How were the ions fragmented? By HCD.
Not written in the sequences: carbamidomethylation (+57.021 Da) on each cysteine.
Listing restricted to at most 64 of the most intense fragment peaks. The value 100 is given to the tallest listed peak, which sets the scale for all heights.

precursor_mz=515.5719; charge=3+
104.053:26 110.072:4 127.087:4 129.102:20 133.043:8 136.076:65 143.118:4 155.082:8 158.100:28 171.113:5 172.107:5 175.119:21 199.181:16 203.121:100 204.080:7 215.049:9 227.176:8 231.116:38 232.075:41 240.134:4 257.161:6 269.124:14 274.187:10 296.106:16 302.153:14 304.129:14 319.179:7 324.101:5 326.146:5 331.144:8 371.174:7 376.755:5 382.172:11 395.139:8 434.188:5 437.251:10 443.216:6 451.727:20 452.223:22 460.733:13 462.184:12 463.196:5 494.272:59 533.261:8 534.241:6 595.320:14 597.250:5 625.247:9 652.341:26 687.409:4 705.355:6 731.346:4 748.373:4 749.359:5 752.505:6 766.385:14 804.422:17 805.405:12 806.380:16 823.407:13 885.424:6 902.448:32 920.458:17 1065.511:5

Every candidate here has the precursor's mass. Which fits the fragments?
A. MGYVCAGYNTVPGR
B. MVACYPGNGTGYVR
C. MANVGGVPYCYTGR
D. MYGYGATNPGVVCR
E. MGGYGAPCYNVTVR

Answer: B

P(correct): 99%
Peak labels: 104.053 = imm M, 127.087 = int PG-CO, 133.043 = imm C(cam), 136.076 = imm Y, 143.118 = int VA-CO, 155.082 = int PG, 171.113 = int VA, 175.119 = y1, 203.121 = a2, 204.080 = int AC-CO, 231.116 = b2, 232.075 = int AC, 257.161 = y2-NH3, 269.124 = int PGN, 274.187 = y2, 296.106 = int CY-CO, 302.153 = b3, 324.101 = int CY, 326.146 = int PGNG, 331.144 = int VAC, 395.139 = int ACY, 434.188 = a4, 437.251 = y3, 451.727 = y9-H2O^2+, 452.223 = y9-NH3^2+, 460.733 = y9^2+, 462.184 = b4, 494.272 = y4, 533.261 = y10-H2O^2+, 595.320 = y5, 597.250 = a5, 625.247 = b5, 652.341 = y6, 748.373 = y7-H2O, 749.359 = y7-NH3, 766.385 = y7, 806.380 = y8-NH3, 823.407 = y8, 902.448 = y9-H2O, 920.458 = y9, 1065.511 = y10-H2O